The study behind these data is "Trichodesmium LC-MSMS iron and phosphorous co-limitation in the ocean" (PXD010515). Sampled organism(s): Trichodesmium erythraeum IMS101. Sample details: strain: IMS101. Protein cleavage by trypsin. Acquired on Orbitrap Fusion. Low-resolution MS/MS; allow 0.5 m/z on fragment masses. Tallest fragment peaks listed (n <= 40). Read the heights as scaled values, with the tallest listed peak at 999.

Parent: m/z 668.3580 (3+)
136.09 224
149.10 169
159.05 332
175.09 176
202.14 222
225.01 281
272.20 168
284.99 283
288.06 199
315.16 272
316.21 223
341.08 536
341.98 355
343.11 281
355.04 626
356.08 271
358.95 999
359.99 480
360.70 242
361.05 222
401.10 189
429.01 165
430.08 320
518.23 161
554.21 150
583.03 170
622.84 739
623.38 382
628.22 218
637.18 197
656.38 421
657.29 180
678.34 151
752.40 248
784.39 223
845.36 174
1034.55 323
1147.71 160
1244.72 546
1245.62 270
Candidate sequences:
* NSIWEEPLSYKPTGIIR: 99%
Theoretical neutral mass: 2002.0524 Da
Share of listed intensity explained: 42%
Protein's organism: Trichodesmium erythraeum
Peak labels:
imm(Y) 136.09
imm(W) 159.05
y1 175.09
b2 202.14
y2 288.06
b3 315.16
y9++ 518.23
y11++ 622.84
y6 656.38
y6 isotope 657.29
y12-H2O++ 678.34
y13++ 752.40
y7 784.39
y14++ 845.36
y9 1034.55
y10 1147.71
y11 1244.72
y11 isotope 1245.62